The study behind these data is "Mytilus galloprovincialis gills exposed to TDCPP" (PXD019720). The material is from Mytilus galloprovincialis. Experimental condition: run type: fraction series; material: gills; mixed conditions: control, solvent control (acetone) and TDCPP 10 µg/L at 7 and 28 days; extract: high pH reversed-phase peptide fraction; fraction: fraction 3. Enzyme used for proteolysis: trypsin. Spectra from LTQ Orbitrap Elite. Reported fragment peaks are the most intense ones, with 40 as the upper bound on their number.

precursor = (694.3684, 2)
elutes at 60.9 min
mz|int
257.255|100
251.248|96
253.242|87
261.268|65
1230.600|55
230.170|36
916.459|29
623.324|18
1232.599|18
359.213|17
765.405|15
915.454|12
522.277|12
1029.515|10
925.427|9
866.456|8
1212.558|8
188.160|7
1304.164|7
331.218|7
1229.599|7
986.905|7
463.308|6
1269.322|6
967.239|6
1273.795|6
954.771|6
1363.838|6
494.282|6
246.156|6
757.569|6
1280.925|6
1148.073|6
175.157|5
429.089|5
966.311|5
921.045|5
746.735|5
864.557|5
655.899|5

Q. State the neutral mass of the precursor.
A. 1386.722 Da, which is the difference m/z − 1.00728 multiplied by 2.

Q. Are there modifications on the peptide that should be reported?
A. Yes, the peptide bears a TMT 6/10/11-plex tag on the N-terminus, carbamidomethylation on C6 and a TMT 6/10/11-plex tag on K8.

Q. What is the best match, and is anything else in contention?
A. (tmt)-EYTAAC(cam)SK(tmt)
Reliability: almost certain

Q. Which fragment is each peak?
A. [(230.170, "whole tag"), (331.218, "a1"), (359.213, "b1"), (463.308, "y2"), (494.282, "a2"), (522.277, "b2"), (623.324, "b3"), (765.405, "b5"), (866.456, "y6"), (925.427, "b6"), (1029.515, "y7")]

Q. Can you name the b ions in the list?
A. b1, b2, b3, b5 and b6.

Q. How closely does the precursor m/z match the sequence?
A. +0.3 ppm, based on a calculated m/z of 694.3682.

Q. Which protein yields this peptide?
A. Vacuolar protein sorting-associated protein 28 homolog (MGAL_10B022490, A0A8B6CDX0), residues 62 to 69; the same sequence is also encoded elsewhere (other genes: 1).